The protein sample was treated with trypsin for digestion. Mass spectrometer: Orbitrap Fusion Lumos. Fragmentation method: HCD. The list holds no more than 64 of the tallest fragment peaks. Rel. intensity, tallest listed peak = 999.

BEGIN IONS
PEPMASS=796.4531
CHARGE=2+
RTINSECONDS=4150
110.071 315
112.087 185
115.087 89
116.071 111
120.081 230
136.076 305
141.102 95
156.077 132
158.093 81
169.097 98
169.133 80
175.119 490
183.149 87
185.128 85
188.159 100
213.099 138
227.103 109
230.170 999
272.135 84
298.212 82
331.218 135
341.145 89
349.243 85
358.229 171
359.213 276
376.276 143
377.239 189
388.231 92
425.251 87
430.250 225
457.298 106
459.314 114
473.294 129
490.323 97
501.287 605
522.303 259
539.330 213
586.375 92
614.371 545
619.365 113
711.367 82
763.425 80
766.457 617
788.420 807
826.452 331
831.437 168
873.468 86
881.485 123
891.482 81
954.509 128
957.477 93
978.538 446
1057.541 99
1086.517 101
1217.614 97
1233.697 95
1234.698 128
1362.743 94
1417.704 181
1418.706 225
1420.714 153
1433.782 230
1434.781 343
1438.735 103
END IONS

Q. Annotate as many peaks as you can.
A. 175.119 [y1 +R], 539.330 [y5], 766.457 [y7 +QV], 881.485 [y8 +N(+0.98)], 978.538 [y9 +P], 1233.697 [y12 +AAL], 359.213 [b1 +(+229.16)-E], 430.250 [b2 +A], 501.287 [b3 +A], 614.371 [b4 +L], 826.452 [b6 +PN(+0.98)], 954.509 [b7 +Q], 158.093 [y1-NH3], 425.251 [y4-NH3], 522.303 [y5-NH3], 331.218 [a1], 473.294 [a3], 586.375 [a4], 341.145 [int(PN(+0.98)Q)], 112.087 [imm(R-NH3)], 230.170 [whole tag], 1234.698 [y12 iso1]

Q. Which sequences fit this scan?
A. (+229.16)-EAALPN(+0.98)QVPGPLR
Reliability: 99%